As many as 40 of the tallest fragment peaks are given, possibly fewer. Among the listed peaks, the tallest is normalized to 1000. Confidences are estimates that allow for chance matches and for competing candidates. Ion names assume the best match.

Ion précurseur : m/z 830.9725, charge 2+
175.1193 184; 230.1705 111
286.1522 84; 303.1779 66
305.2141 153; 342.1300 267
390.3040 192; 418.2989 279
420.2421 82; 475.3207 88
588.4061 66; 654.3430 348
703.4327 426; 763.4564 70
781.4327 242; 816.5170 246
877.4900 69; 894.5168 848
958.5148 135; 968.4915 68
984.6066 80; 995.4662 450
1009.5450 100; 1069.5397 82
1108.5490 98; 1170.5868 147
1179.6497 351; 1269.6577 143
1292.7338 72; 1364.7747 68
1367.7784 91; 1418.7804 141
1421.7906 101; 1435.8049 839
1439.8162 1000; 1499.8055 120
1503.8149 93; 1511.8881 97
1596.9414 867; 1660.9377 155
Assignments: 175.12 [y1], 286.15 [y2-NH3], 303.18 [y2], 305.21 [intact tag], 390.30 [a1], 418.30 [b1], 475.32 [b2], 588.41 [b3], 703.43 [b4], 781.43 [y7-CH4SO], 816.52 [b5], 894.52 [y8-CH4SO], 958.51 [y8], 984.61 [b7], 1009.55 [y9-CH4SO], 1179.65 [y11-CH4SO], 1660.94 [p]
Best match: (+304.21)-IGLDLPALNM(+15.99)QR (confidence 99%)
Modifications: a TMTpro tag on the N-terminus and oxidation on M10
Chemical formula: C66[13C]7H126N18[15N]2O21S
Theoretical neutral mass: 1659.9303 Da
Precursor mass error: +0.1 ppm
Matched intensity: 41%
Bonds covered: 8 of 11
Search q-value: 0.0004
Source protein: Myeloperoxidase (MPO, P05164)
Observed mass: 1659.930 Da
Stretches of unproven order: P6-A7, L8-M10

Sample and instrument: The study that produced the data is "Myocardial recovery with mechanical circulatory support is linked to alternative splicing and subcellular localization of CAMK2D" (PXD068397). The sample is from Homo sapiens. The protease used was trypsin. These spectra were measured on Q Exactive HF-X. Fragments with a clear isotope pattern were recalculated as singly charged ions.